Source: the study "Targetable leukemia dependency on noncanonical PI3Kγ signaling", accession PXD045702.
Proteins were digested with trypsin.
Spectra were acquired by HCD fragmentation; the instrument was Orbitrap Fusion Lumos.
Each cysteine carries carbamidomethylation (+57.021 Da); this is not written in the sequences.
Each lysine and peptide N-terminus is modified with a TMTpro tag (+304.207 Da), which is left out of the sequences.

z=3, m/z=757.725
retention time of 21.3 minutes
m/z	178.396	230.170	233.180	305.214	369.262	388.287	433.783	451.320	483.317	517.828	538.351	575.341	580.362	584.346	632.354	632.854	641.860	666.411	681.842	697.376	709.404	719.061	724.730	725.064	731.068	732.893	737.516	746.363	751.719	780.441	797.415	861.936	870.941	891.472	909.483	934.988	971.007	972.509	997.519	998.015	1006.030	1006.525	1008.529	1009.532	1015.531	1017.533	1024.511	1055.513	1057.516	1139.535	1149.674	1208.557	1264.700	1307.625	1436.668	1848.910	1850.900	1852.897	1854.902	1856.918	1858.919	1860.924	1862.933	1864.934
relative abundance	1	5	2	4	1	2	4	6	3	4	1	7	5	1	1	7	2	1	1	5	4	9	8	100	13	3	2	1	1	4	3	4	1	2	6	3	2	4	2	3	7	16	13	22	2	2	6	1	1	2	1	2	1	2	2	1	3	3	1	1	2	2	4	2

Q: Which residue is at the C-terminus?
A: Lysine (K).

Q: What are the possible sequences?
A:
- KEVS(ph)DDEAEEK: 99%

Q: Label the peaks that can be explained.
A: {"cleaved tag": 305.214, "b1^2+": 369.262, "b2^2+": 433.783, "y1": 451.320, "b3^2+": 483.317, "b4-H3PO4^2+": 517.828, "b5-H3PO4^2+": 575.341, "y2": 580.362, "b6-H3PO4^2+": 632.854, "b6^2+": 681.842, "b7-H3PO4^2+": 697.376, "y3": 709.404, "p-H3PO4^3+": 725.064, "b8-H3PO4^2+": 732.893, "b1": 737.516, "b7^2+": 746.363, "p-H2O^3+": 751.719, "y4": 780.441, "b9-H3PO4^2+": 797.415, "b10-H3PO4^2+": 861.936, "y5-H2O": 891.472, "y5": 909.483, "y6": 1024.511, "y7": 1139.535, "b5-H3PO4": 1149.674, "y8-H3PO4": 1208.557, "b6-H3PO4": 1264.700, "y9-H3PO4": 1307.625, "y10-H3PO4": 1436.668}

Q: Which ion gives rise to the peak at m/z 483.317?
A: The annotation at m/z 483.317 is b3^2+, which stands for the first 3 residues (KEV), charge 2+.

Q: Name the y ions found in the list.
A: y1, y2, y3, y4, y5, y6 and y7.

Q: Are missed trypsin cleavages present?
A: 1 left uncut: after K1.